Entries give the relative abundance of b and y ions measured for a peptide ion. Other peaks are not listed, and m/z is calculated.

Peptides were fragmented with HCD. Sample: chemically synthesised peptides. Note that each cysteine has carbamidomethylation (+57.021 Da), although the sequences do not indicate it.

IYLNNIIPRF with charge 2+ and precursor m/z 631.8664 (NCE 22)
166.086 1 y1
277.155 44 b2
322.187 4 y2
390.239 12 b3
419.240 100 y3
437.251 2 y7++
493.793 21 y8++
504.282 6 b4
532.324 57 y4
549.327 5 b9++
575.324 11 y9++
618.325 13 b5
645.408 19 y5
731.409 23 b6
759.451 19 y6
844.493 22 b7
873.494 38 y7
986.578 50 y8
1149.641 6 y9

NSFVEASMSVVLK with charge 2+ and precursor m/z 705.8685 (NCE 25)
147.113 5 y1
202.082 21 b2
260.197 7 y2
349.151 73 b3
359.265 7 y3
448.219 26 b4
458.334 6 y4
545.366 8 y5
577.262 8 b5
605.331 10 y11++
648.299 5 b6
676.406 11 y6
763.438 32 y7
834.475 45 y8
963.518 100 y9
1062.586 66 y10
1209.655 24 y11

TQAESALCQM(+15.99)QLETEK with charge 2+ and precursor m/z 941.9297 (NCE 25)
147.113 14 y1
230.114 61 b2
276.155 14 y2
301.151 38 b3
377.203 58 y3
430.193 37 b4
506.246 42 y4
517.225 15 b5
588.262 31 b6
591.760 2 y9++
619.330 20 y5
648.302 2 y10++
683.821 3 y11++
701.346 33 b7
727.337 5 y12++
747.388 18 y6
791.858 11 y13++
827.377 48 y14++
861.377 13 b8
891.406 4 y15++
894.424 27 y7
989.436 9 b9
1022.482 34 y8
1136.471 7 b10
1182.513 100 y9
1264.530 8 b11
1295.597 55 y10
1366.634 26 y11
1377.614 14 b12
1453.666 36 y12
1506.656 12 b13
1582.709 11 y13
1607.704 2 b14
1653.746 16 y14
1736.747 1 b15

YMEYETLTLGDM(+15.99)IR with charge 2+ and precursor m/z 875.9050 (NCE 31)
175.119 13 y1
288.203 5 y2
295.111 67 b2
424.154 81 b3
435.238 15 y3
550.265 12 y4
587.217 11 b4
607.287 85 y5
716.260 5 b5
720.371 47 y6
817.307 7 b6
821.419 100 y7
934.503 51 y8
1035.550 70 y9
1164.593 50 y10
1327.656 35 y11
1456.699 21 y12

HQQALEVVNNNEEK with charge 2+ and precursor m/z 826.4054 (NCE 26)
266.125 100 b2
394.183 20 b3
465.220 40 b4
578.305 40 b5
707.347 40 b6
747.327 40 y6
757.876 40 y13++
806.416 40 b7
846.395 40 y7
905.484 40 b8
945.464 40 y8
1074.506 40 y9
1187.590 40 y10
1258.627 60 y11
1386.686 100 y12

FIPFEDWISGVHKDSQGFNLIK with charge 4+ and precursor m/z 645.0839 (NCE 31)
147.113 17 y1
187.144 3 y3++
244.166 3 y4++
260.197 5 y2
261.160 23 b2
481.597 2 y13+++
487.324 3 y4
510.607 6 y14+++
548.302 3 y15+++
575.317 4 y10++
634.392 2 y5
643.846 16 y11++
691.414 5 y6
693.380 6 y12++
721.891 16 y13++
740.708 7 y19+++
765.407 54 y14++
773.059 65 y20+++
773.380 100 b20+++
821.949 15 y15++
906.504 4 y8
914.989 10 y16++
972.502 12 y17++
1021.531 7 y9
1037.024 21 y18++
1110.558 13 y19++
1149.626 6 y10

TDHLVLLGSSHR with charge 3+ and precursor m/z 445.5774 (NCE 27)
156.593 1 y2++
175.119 7 y1
200.109 3 y3++
217.082 1 b2
243.625 7 y4++
272.135 13 y5++
312.178 6 y2
328.677 10 y6++
340.192 2 b6++
354.141 10 b3
385.219 2 y7++
399.210 12 y3
467.225 17 b4
486.242 18 y4
491.296 1 y9++
543.263 100 y5
559.825 3 y10++
566.293 42 b5
656.347 23 y6
679.377 40 b6
769.432 4 y7
792.461 2 b7
849.483 1 b8
868.500 2 y8